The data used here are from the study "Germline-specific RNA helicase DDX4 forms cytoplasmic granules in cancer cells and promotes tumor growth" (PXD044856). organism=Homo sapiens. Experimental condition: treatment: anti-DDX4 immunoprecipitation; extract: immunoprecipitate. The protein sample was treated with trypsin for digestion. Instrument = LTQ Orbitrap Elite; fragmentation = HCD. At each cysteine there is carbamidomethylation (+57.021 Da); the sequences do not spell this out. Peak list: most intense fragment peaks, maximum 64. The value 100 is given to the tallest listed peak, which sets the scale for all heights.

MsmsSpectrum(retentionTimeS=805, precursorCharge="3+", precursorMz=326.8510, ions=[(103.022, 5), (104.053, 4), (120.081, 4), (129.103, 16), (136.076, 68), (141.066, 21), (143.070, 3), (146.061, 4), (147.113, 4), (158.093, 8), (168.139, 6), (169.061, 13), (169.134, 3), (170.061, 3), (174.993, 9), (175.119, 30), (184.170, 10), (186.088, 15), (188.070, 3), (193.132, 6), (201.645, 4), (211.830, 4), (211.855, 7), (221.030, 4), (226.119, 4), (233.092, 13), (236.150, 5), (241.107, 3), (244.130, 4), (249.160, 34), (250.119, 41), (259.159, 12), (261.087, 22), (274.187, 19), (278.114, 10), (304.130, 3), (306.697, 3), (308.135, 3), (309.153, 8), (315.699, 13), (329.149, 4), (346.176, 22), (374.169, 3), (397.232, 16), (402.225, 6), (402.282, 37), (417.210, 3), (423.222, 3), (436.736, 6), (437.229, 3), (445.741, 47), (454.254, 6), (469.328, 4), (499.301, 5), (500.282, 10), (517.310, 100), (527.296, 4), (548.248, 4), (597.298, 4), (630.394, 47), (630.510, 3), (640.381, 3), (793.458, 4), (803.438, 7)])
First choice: ANYIDKVR
Probability: 0.85
Other candidates: ANYLDKVR (prob. 0.15)
Modifications: none
Formula: C43H71N13O13
Precursor mass error: +1.8 ppm
Matched intensity: 65%
Bonds covered: 7 of 7
Observed mass: 977.531 Da
Order taken from the database: none
Assignments (best match):
136.076	imm(Y)
158.093	a2
169.061	b2-NH3
175.119	y1
186.088	b2
193.132	y3-NH3++
201.645	y3++
244.130	internal DK
250.119	internal NY-CO
259.159	y4++
274.187	y2
278.114	internal NY
306.697	y5-H2O++
315.699	y5++
397.232	y6++
402.282	y3
445.741	y7-NH3++
454.254	y7++
499.301	y4-H2O
500.282	y4-NH3
517.310	y4
630.394	y5
793.458	y6